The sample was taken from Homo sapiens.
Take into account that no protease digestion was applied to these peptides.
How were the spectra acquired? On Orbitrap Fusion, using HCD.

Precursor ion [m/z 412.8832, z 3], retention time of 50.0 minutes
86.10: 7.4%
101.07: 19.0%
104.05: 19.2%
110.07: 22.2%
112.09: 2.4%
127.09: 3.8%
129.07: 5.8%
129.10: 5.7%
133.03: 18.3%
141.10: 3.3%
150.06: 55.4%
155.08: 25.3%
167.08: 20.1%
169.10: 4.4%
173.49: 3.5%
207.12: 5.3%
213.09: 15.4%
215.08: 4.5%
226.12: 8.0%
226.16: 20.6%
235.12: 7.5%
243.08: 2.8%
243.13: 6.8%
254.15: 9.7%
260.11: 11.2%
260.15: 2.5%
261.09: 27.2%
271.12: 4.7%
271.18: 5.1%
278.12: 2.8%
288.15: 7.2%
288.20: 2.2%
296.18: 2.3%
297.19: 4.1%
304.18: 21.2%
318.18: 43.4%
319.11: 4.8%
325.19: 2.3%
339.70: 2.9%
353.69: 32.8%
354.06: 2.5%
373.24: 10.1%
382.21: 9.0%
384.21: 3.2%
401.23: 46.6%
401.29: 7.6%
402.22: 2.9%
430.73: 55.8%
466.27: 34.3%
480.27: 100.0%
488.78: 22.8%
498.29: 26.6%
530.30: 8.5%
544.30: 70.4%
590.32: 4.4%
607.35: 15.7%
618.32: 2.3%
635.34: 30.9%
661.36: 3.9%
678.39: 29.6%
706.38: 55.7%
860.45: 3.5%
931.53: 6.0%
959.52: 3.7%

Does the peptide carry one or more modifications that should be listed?
No, none to report.

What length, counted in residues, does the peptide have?
Its length is 11 residues.

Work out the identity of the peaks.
{"imm. L/I": 86.10, "imm. Q": 101.07, "imm. M": 104.05, "imm. H": 110.07, "imm. R-NH3": 112.09, "internal PG-CO": 127.09, "internal AP-CO": 141.10, "y1": 150.06, "internal PG": 155.08, "internal AP": 169.10, "internal PH-CO": 207.12, "internal APG": 226.12, "internal PH": 235.12, "internal PGV": 254.15, "y2-H2O": 260.11, "a2": 260.15, "y2-NH3": 261.09, "b2-NH3": 271.12, "y2": 278.12, "b2": 288.15, "b5++": 318.18, "internal APGV": 325.19, "b6++": 353.69, "a3": 373.24, "internal PGVQ": 382.21, "b3-NH3": 384.21, "b3": 401.23, "b7++": 402.22, "b8++": 430.73, "b9++": 480.27, "b4": 498.29, "b10++": 544.30, "a5": 607.35, "b5-NH3": 618.32, "b5": 635.34, "a6": 678.39, "b6": 706.38, "b8": 860.45, "a9": 931.53, "b9": 959.52}

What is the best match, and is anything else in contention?
RMLPHAPGVQM
ID confidence: 99%

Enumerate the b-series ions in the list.
b2, b3, b4, b5, b6, b7, b8, b9 and b10.